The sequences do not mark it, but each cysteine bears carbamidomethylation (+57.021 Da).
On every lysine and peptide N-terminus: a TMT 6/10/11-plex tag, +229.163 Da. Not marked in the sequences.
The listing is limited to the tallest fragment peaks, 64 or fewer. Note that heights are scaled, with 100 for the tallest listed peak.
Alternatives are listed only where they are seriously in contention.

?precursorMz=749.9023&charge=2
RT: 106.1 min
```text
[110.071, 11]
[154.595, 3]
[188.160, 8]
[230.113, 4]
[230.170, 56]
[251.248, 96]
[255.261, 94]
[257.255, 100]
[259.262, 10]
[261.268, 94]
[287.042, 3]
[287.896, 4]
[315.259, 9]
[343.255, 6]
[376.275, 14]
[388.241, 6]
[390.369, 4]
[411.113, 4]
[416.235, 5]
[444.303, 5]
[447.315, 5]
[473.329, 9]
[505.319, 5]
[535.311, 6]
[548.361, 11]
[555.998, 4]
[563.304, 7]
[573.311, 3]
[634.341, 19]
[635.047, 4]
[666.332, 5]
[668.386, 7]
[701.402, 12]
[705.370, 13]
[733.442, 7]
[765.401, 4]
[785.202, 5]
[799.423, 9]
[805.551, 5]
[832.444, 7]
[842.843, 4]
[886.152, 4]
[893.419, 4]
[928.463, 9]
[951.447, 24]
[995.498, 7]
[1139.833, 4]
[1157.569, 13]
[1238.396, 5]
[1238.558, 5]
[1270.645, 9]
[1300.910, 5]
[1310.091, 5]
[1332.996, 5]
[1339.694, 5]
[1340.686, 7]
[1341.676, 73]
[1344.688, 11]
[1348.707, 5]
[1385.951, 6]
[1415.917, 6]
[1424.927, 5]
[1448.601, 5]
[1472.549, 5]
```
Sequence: GEFAAMDTAK
Estimated confidence: high
Alternatives: nothing close
Modified residues: only the fixed ones
Formula: C60[13C]8H109N13[15N]2O20S
Calculated mass: 1497.7903 Da
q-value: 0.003
Protein: Calmodulin (MGAL_10B047774, A0A8B6HRY0)
Protein positions: 24-33
Organism: Mytilus galloprovincialis
Neutral mass: 1497.790 Da
Stretches of unproven order: G1-E2, A5-D7
Annotation:
y1	376.275
y2	447.315
y3	548.361
b2	416.235
b3	563.304
b4	634.341
b7	951.447
a2	388.241
a3	535.311
intact tag	230.170

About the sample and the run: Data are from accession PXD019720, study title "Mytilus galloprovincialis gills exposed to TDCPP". The sample analysed here came from Mytilus galloprovincialis. The sample: run type: fraction series; material: gills; mixed conditions: control, solvent control (acetone) and TDCPP 10 µg/L at 7 and 28 days; extract: high pH reversed-phase peptide fraction; fraction: fraction 4. Enzyme: trypsin. Instrument = LTQ Orbitrap Elite.